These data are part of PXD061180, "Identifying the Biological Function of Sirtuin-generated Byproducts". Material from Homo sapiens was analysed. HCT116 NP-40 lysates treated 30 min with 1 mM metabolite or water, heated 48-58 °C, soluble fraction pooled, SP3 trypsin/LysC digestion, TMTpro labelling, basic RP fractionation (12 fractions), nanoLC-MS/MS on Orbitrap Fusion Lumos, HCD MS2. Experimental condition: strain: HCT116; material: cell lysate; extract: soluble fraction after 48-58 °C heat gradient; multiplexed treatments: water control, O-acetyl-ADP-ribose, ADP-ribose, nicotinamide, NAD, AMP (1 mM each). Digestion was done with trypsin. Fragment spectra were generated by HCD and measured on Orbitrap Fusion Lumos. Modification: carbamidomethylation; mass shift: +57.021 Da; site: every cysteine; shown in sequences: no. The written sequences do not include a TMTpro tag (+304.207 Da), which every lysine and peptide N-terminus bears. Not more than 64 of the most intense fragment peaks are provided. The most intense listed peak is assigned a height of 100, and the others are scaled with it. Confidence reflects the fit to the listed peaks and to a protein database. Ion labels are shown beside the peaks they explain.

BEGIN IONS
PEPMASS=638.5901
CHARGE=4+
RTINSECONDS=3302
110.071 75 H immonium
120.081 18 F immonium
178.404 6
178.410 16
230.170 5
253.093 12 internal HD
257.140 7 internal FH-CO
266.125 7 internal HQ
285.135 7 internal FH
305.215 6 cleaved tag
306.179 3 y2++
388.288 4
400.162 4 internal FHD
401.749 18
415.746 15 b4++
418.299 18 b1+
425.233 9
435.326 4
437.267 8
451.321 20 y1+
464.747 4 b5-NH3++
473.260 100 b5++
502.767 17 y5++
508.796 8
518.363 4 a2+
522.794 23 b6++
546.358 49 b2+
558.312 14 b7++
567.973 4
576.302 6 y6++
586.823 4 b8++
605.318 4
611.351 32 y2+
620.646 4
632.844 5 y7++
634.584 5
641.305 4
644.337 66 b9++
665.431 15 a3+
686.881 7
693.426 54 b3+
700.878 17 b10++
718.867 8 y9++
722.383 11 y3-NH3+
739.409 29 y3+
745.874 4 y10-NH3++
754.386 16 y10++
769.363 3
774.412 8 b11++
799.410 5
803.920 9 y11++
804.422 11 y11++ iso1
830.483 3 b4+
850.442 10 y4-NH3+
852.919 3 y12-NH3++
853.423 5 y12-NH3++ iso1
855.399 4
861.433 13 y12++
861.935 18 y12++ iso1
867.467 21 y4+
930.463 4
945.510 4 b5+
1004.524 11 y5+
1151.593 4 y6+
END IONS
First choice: LQFHDVAGDIFHQQCK (secure)
Mods: only the fixed ones
Molecular formula: C102[13C]14H177N27[15N]4O31S
Error: +0.6 ppm
Taxon: Homo sapiens
Observed mass: 2550.331 Da
Order not shown by the fragments: none